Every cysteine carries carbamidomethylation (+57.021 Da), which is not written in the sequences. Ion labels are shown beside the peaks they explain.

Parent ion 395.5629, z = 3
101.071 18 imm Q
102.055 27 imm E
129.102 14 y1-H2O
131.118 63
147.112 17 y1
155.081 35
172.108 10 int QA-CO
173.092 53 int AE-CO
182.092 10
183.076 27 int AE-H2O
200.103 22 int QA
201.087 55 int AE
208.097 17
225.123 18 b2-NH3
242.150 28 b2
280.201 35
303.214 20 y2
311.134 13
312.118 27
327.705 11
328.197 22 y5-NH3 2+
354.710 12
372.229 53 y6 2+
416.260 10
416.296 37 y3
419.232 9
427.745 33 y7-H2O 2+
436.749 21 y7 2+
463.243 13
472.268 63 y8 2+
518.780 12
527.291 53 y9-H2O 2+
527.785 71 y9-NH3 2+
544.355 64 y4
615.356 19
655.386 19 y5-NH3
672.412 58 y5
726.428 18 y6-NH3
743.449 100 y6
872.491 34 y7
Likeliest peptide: LQAEAQQLRK, 0.99
Molecular formula: C50H89N17O16 | Mass error: -0.4 ppm | Intensity explained: 77% | Bond coverage: 8 of 9 | Organism: Homo sapiens | Measured neutral mass: 1183.667 Da

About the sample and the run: Sample source (organism): Homo sapiens. Experimental condition: material: right atrium biopsy; clinical group: mitral valve regurgitation; fraction: 12. The digest was prepared with trypsin. Instrument: Q Exactive, HCD.